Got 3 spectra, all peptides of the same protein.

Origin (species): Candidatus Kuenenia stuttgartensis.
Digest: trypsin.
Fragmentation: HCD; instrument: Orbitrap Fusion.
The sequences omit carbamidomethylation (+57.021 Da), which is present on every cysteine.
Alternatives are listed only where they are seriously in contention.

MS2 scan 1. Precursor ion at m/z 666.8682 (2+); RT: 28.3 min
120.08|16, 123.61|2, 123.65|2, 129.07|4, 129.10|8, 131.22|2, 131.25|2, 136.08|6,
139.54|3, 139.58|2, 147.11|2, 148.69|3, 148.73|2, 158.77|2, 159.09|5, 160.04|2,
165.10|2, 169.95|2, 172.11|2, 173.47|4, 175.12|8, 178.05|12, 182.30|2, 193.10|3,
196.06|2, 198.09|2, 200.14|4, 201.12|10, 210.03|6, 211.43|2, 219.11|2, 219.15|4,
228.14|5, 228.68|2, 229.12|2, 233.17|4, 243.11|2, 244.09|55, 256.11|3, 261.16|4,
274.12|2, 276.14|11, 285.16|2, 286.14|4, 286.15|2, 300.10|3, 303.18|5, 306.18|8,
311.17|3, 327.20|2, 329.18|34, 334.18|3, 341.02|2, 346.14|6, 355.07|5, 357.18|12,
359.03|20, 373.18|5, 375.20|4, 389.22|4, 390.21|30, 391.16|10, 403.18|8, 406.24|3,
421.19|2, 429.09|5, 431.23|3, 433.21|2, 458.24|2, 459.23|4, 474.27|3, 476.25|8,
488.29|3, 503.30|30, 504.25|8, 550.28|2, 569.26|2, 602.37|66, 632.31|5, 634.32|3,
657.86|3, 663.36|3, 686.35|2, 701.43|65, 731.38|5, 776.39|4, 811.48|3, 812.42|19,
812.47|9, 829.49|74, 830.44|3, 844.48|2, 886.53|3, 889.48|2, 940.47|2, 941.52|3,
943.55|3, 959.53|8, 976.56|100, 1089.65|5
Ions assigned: 175.12 (y1+ +R), 303.18 (y2+ +Q), 390.21 (y3+ +S), 503.30 (y4+ +I), 602.37 (y5+ +V), 701.43 (y6+ +V), 829.49 (y7+ +Q), 976.56 (y8+ +F), 1089.65 (y9+ +I), 129.07 (b2+ +AG), 244.09 (b3+ +D), 357.18 (b4+ +I), 504.25 (b5+ +F), 632.31 (b6+ +Q), 731.38 (b7+ +V), 830.44 (b8+ +V), 286.15 (y2-NH3+), 373.18 (y3-NH3+), 811.48 (y7-H2O+), 812.47 (y7-NH3+), 406.24 (y7-H2O++), 959.53 (y8-NH3+), 329.18 (a4+), 476.25 (a5+), 657.86 (precursor-H2O++), 200.14 (int. QV-CO), 201.12 (int. IS), 228.14 (int. QV), 229.12 (int. DI), 233.17 (int. IF-CO), 261.16 (int. IF), 276.14 (int. FQ), 286.14 (int. GDI), 327.20 (int. QVV), 375.20 (int. FQV), 389.22 (int. IFQ), 433.21 (int. GDIF), 474.27 (int. FQVV), 488.29 (int. IFQV), 120.08 (F immonium)
Rank 1: AGDIFQVVISQR
Estimated confidence: almost certain, 99%

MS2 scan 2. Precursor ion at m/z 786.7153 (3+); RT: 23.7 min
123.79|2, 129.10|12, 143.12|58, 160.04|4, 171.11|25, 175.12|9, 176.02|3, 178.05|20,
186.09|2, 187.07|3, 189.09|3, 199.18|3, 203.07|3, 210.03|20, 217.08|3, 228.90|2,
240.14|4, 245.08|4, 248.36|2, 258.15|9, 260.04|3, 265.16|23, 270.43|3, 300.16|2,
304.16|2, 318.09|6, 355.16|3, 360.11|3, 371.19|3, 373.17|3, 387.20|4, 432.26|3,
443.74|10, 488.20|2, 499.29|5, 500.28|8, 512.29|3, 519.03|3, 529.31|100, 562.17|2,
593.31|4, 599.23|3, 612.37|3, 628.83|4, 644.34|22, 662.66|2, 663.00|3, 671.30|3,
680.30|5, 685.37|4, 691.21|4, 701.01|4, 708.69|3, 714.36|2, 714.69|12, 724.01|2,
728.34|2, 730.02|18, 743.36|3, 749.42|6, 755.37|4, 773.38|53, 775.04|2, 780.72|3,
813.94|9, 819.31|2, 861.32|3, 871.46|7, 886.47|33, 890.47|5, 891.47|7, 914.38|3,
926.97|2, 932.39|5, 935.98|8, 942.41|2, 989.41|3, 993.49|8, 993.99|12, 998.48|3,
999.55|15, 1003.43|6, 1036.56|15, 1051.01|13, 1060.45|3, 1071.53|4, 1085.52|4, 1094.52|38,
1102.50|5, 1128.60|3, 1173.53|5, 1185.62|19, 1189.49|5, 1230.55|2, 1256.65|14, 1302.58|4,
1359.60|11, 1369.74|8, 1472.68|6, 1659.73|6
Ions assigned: 175.12 (y1+ +R), 304.16 (y2+ +E), 432.26 (y3+ +K), 529.31 (y4+ +P), 265.16 (y4++), 644.34 (y5+ +D), 773.38 (y6+ +E), 387.20 (y6++), 886.47 (y7+ +I), 443.74 (y7++), 999.55 (y8+ +L), 500.28 (y8++), 1128.60 (y9+ +E), 1185.62 (y10+ +G), 593.31 (y10++), 1256.65 (y11+ +A), 628.83 (y11++), 1369.74 (y12+ +L), 685.37 (y12++), 749.42 (y13++ +K), 813.94 (y14++ +E), 871.46 (y15++ +D), 935.98 (y16++ +E), 993.49 (y17++ +D), 1051.01 (y18++ +D), 701.01 (y18+++), 1094.52 (y19++ +S), 730.02 (y19+++), 171.11 (b2+ +GL), 258.15 (b3+ +S), 373.17 (b4+ +D), 488.20 (b5+ +D), 861.32 (b8+ +EDE), 989.41 (b9+ +K), 1102.50 (b10+ +L), 1173.53 (b11+ +A), 1230.55 (b12+ +G), 1359.60 (b13+ +E), 680.30 (b13++), 1472.68 (b14+ +L), 512.29 (y4-NH3+), 755.37 (y6-H2O+), 926.97 (y16-H2O++), 1085.52 (y19-H2O++), 240.14 (b3-H2O+), 355.16 (b4-H2O+), 599.23 (b6-H2O+), 671.30 (b13-H2O++), 143.12 (a2+), 780.72 (precursor-H2O+++), 187.07 (int. GE), 203.07 (int. SD), 217.08 (int. DE-CO), 245.08 (int. DE), 300.16 (int. GEL), 318.09 (int. SDD), 360.11 (int. DDE), 371.19 (int. LAGE), 993.99 (y17++ M+1)
Rank 1: GLSDDEDEKLAGELIEDPKER
Estimated confidence: almost certain, 99%

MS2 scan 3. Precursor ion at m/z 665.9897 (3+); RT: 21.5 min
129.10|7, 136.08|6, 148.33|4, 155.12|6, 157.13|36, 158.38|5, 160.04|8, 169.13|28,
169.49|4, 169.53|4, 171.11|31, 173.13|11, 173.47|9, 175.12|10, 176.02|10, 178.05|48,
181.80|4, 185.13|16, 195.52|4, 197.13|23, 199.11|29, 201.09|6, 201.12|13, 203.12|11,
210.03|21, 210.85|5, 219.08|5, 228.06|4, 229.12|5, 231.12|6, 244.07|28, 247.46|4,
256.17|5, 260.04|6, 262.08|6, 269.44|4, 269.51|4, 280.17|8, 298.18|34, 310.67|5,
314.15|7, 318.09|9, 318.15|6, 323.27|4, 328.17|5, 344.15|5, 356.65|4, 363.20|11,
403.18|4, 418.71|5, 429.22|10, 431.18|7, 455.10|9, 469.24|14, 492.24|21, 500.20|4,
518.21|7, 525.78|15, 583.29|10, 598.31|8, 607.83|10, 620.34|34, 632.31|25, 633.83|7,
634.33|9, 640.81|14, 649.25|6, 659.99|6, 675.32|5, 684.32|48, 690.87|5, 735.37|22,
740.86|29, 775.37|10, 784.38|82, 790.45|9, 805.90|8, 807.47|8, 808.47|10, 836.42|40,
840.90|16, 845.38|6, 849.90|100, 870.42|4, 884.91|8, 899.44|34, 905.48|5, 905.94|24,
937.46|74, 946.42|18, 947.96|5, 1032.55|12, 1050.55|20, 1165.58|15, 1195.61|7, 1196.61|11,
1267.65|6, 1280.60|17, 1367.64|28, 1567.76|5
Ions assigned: 175.12 (y1+ +R), 363.20 (y3+ +TS), 492.24 (y4+ +E), 620.34 (y5+ +K), 310.67 (y5++), 735.37 (y6+ +D), 836.42 (y7+ +T), 418.71 (y7++), 937.46 (y8+ +T), 469.24 (y8++), 1050.55 (y9+ +I), 525.78 (y9++), 1165.58 (y10+ +D), 583.29 (y10++), 1280.60 (y11+ +D), 640.81 (y11++), 1367.64 (y12+ +S), 684.32 (y12++), 740.86 (y13++ +L), 1567.76 (y14+ +S), 784.38 (y14++), 849.90 (y15++ +M), 899.44 (y16++ +V), 947.96 (y17++ +P), 632.31 (y17+++), 199.11 (b2+ +TP), 298.18 (b3+ +V), 429.22 (b4+ +M), 946.42 (b9+), 675.32 (y12-H2O++), 775.37 (y14-H2O++), 840.90 (y15-H2O++), 280.17 (b3-H2O+), 171.11 (a2+), 659.99 (precursor-H2O+++), 169.13 (int. PV-CO), 173.13 (int. SL-CO), 197.13 (int. PV), 201.12 (int. SL), 203.12 (int. VM-CO), 219.08 (int. MS), 229.12 (int. DI), 231.12 (int. VM), 318.09 (int. SDD), 318.15 (int. VMS), 328.17 (int. PVM), 344.15 (int. DDI), 403.18 (int. SLSD), 431.18 (int. LSDD)
Rank 1: TPVMSLSDDITTDKETSR
Estimated confidence: almost certain, 99%

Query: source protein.
Anthranilate synthase component 1 (trpE, Q1PZV4, Kuenenia stuttgartiensis).

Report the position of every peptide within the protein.
TPVMSLSDDITTDKETSR (202-219), AGDIFQVVISQR (243-254), GLSDDEDEKLAGELIEDPKER (317-337).

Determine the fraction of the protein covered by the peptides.
Coverage 10% (51/495 residues).